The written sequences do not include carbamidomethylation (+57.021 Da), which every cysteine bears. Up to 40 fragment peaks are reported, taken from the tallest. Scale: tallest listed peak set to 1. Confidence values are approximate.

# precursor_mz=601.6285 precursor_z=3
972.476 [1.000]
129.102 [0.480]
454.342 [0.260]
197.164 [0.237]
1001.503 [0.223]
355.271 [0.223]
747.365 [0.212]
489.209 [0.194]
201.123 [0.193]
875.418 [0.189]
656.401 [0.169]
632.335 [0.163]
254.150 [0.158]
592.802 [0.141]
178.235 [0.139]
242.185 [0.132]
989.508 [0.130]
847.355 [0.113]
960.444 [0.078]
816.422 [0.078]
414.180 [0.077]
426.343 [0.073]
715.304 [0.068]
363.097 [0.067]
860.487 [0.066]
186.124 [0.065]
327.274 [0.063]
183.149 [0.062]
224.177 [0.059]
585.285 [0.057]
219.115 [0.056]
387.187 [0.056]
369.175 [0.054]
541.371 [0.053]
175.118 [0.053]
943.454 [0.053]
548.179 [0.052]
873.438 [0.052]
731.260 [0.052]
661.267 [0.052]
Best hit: M(ox)VNQLQTPQDSQELR - 90%
Modifications: oxidation on M1
Elemental formula: C73H123N23O28S
Precursor mass error: +0.4 ppm
Bonds covered: 6 of 14
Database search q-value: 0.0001
Observed mass: 1801.864 Da
Labelled peaks: 972.476 (y8), 747.365 (y6), 489.209 (b4), 875.418 (y7), 632.335 (y5), 219.115 (a2), 175.118 (y1)

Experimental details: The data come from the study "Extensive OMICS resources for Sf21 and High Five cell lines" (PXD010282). The study's record names Spodoptera frugiperda and Trichoplusia ni. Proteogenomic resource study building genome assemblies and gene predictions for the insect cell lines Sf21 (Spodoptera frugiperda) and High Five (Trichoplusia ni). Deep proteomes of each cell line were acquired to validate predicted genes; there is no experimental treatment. Experimental condition: strain: High Five; material: cells; extract: tryptic peptides, high pH reversed-phase prefractionated; method: MaxQuant Andromeda peak list, HCD FTMS. Digestion of the proteins employed trypsin. The software merged each recognised isotope cluster into one peak at charge 1.